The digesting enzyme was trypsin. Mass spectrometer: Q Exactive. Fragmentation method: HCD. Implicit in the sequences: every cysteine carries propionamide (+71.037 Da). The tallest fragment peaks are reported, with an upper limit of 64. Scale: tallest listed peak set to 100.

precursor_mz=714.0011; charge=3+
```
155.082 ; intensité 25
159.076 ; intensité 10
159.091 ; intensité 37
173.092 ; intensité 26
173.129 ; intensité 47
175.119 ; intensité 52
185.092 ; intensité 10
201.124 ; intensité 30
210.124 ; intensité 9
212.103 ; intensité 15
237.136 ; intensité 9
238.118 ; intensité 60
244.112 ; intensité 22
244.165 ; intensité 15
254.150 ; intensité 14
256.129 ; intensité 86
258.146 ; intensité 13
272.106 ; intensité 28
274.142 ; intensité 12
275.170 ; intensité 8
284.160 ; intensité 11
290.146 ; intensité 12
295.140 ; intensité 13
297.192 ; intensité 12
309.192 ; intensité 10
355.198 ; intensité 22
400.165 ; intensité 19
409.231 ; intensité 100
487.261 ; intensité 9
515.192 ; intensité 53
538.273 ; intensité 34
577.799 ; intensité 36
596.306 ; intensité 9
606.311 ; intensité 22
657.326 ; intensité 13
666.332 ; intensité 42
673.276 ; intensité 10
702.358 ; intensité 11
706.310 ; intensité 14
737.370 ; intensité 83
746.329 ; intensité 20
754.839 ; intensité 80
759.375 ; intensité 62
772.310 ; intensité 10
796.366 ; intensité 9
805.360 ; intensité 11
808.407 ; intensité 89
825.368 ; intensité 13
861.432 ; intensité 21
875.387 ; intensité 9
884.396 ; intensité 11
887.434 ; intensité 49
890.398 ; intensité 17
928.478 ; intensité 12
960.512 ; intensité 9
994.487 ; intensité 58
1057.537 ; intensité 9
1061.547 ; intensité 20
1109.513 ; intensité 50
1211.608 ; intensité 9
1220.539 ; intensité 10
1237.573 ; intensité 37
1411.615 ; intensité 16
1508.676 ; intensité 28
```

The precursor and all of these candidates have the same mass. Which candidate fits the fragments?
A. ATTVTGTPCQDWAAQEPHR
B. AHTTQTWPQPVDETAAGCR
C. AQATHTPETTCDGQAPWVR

A. Matches (b and y ions) = 17 for A, 1 for B and 2 for C.

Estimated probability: 0.99
Marked peaks: 409.23 [y3] | 808.41 [y7] | 256.13 [b3-H2O] | 737.37 [y6] | 754.84 [y12++] | 994.49 [y8] | 515.19 [internal-PCQD] | 175.12 [y1] | 1109.51 [y9] | 173.13 [internal-TV-CO] | 666.33 [y5] | 1237.57 [y10] | 159.09 [imm(W)] | 538.27 [y4] | 201.12 [internal-TV] | 272.11 [internal-PC] | 1508.68 [y12] | 173.09 [b2] | 155.08 [b2-H2O] | 244.11 [internal-PC-CO] | 355.20 [b4-H2O] | 746.33 [y12-NH3++] | 400.17 [internal-PCQ] | 1411.62 [y11] | 706.31 [y11++] | 258.15 [internal-VTG] | 825.37 [y14-NH3++] | 274.14 [b3] | 805.36 [y13++] | 884.40 [y15++] | 159.08 [internal-TG] | 772.31 [internal-PCQDWA] | 1220.54 [y10-NH3] | 875.39 [y15-H2O++] | 796.37 [y13-H2O++]